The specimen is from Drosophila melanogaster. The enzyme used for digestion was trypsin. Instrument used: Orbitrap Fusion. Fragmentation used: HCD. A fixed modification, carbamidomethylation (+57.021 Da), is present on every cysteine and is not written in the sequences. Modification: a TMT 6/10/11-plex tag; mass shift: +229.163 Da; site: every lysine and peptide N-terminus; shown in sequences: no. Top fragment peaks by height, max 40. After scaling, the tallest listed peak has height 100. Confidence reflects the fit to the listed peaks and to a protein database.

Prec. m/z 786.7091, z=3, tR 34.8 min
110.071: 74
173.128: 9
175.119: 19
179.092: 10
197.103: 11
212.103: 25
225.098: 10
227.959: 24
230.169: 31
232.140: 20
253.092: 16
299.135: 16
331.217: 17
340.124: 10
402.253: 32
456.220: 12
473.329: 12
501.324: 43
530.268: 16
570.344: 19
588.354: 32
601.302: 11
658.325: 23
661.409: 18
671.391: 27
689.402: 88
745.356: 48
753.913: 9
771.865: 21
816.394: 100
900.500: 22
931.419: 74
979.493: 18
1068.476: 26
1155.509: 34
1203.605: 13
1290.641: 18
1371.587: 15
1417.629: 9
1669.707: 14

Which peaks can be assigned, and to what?
- 175.119: y1 +R
- 530.268: y5
- 601.302: y6 +A
- 658.325: y7 +G
- 745.356: y8 +S
- 816.394: y9 +A
- 931.419: y10 +D
- 1068.476: y11 +H
- 1155.509: y12 +S
- 1371.587: y14 +SE
- 1669.707: y17 +PNS
- 331.217: b1 +T
- 402.253: b2 +A
- 501.324: b3 +V
- 588.354: b4 +S
- 689.402: b5 +T
- 900.500: b7 +PN
- 1203.605: b10 +SSE
- 1290.641: b11 +S
- 771.865: b13^2+ +HD
- 456.220: y4-NH3
- 570.344: b4-H2O
- 671.391: b5-H2O
- 473.329: a3
- 661.409: a5
- 197.103: SH-CO internal
- 212.103: PN internal
- 225.098: SH internal
- 253.092: HD internal
- 299.135: PNS internal
- 340.124: SHD internal
- 110.071: immonium H
- 230.169: intact tag

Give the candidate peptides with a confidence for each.
TAVSTPNSSESHDASGAGPSNR 99%

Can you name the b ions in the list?
b1, b2, b3, b4, b5, b7, b10, b11 and b13.